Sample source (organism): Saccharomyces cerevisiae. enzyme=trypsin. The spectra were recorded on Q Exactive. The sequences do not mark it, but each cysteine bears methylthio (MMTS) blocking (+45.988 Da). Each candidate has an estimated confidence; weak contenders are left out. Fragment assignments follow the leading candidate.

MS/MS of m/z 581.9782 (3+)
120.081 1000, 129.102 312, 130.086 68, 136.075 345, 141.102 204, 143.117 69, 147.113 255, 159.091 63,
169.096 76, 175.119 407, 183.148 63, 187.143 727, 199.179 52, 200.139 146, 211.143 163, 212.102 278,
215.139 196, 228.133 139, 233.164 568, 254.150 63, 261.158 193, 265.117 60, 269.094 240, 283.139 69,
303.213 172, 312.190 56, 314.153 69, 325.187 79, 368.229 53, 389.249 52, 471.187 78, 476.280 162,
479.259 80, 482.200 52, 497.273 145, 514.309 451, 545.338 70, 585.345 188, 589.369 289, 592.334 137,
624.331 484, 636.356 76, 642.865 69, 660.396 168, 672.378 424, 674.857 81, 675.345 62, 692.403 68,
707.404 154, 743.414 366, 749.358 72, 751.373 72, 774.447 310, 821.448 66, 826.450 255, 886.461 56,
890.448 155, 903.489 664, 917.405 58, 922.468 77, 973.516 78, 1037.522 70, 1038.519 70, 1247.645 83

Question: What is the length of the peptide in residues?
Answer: Number of residues: 16.

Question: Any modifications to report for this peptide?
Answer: Yes. What should be reported: oxidation on M9.

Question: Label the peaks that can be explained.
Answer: 175.119 [y(1)], 303.213 [y(2)], 514.309 [y(4)], 585.345 [y(5)], 672.378 [y(6)], 743.414 [y(7)], 890.448 [y(8)], 1037.522 [y(9)], 1247.645 [y(11)], 624.331 [y(11)^2], 674.857 [y(12)^2], 169.096 [b(2)], 283.139 [b(3)], 497.273 [b(5)], 707.404 [b(7)], 826.450 [y(8)-64], 973.516 [y(9)-64], 592.334 [y(11)-64^2], 479.259 [b(5)-18], 141.102 [a(2)], 312.190 [internal-LTP], 325.187 [internal-PNL], 120.081 [Imm-F], 1038.519 [y(9) 13C]

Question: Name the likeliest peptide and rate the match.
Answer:
1. APNLTPLFM[Oxidation]ASAPNKR | 99%

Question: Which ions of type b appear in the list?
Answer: b2, b3, b5 and b7.

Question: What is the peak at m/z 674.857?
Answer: The ion y(12)^2 gives the peak at m/z 674.857; it corresponds to the last 12 residues (TPLFMASAPNKR), charge 2+.

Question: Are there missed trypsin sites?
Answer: 1, C-terminal to K15.